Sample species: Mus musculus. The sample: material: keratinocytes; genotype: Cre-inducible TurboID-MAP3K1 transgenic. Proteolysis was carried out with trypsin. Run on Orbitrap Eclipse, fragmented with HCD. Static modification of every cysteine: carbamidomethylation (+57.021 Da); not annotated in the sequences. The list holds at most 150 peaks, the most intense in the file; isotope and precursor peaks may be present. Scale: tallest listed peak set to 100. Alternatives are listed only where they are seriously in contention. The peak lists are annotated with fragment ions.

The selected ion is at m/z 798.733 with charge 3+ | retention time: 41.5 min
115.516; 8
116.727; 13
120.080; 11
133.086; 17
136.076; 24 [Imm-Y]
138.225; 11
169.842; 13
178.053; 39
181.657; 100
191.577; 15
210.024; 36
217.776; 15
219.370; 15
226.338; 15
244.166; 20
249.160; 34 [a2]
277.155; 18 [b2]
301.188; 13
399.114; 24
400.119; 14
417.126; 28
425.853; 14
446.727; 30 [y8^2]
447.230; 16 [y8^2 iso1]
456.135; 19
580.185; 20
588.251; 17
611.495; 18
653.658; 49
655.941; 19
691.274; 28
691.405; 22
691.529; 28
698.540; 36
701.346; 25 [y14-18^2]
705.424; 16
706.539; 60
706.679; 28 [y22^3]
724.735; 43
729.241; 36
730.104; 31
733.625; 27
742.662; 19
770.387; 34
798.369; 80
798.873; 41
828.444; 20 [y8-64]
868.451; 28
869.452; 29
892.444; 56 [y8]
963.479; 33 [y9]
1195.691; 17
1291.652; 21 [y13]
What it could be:
1) YLSPVSAEGAQGGTIAPM[+15.9949]TGTIEK 40%
2) another sequence or form 60%
Measured neutral mass: 2393.177 Da